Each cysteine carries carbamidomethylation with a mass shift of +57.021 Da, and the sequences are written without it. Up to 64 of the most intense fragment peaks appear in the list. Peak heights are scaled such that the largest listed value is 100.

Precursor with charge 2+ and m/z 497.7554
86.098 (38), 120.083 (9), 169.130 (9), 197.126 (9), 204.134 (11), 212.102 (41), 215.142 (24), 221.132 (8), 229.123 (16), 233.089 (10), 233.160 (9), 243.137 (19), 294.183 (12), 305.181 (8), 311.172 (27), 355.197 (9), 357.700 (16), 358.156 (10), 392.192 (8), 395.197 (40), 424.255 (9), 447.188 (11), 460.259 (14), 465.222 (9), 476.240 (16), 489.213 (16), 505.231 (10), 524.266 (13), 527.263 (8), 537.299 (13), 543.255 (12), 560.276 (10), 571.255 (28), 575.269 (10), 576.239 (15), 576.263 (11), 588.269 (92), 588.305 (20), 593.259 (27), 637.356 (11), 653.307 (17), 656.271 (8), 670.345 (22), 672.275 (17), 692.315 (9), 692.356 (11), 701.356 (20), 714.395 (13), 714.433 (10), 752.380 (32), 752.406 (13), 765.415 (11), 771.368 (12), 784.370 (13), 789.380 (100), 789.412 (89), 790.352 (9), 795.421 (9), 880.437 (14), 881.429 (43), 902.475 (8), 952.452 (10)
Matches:
1) IEDIETFK, probability 0.99
PTMs: none
Formula: C45H71N9O16
Share of listed intensity explained: 18%
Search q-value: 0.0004
Source protein: Glutamine and serine-rich protein 1 (QSER1, Q2KHR3)
Location: 1364-1371
Order taken from the database: E5-T6, F7-K8
Ion assignments: imm L/I (86.098), imm F (120.083), a2 (215.142), b2 (243.137), y2 (294.183), b3 (358.156), y4 (524.266), y5 (637.356), y6 (752.380), y7 (881.429)

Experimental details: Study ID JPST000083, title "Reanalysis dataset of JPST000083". Sample origin: Homo sapiens. Sample conditions: strain: 414C2 induced pluripotent stem cell line; material: cells. The protein sample was treated with trypsin for digestion. MS instrument: TripleTOF 5600.